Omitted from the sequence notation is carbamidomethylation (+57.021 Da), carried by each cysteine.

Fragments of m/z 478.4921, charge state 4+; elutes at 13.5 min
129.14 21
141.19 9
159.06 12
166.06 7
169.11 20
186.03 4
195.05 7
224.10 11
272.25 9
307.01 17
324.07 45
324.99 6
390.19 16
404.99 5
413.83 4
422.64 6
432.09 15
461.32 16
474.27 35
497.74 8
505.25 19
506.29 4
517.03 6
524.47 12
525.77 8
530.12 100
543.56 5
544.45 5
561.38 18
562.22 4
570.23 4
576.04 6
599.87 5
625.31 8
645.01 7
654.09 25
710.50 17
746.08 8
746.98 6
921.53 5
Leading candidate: WHPAIGKAEGSGSKDGGTR (confident, 99%)
Mods: none
Chemical formula: C81H127N27O27
Calculated monoisotopic mass: 1909.9395 Da
Backbone bonds with an ion: 11 of 18
Ions assigned: 530.12 is y17(3+); 324.07 is b2; 654.09 is y14(2+); 505.25 is y5; 561.38 is y12(2+); 710.50 is y15(2+); 461.32 is y10(2+); 390.19 is y4; 524.47 is b10(2+); 159.06 is Imm-W; 497.74 is y16(3+); 625.31 is y13(2+); 525.77 is y11(2+); 746.08 is y16(2+); 921.53 is y10; 506.29 is y5 iso1

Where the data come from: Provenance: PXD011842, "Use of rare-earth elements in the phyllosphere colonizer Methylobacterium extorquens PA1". The specimen is from Methylorubrum extorquens PA1. Sample conditions: strain: PA1; material: bacterial cells. Cleaved with trypsin. Instrument and fragmentation method: Orbitrap Fusion, HCD. Fragment tolerance: 0.5 m/z.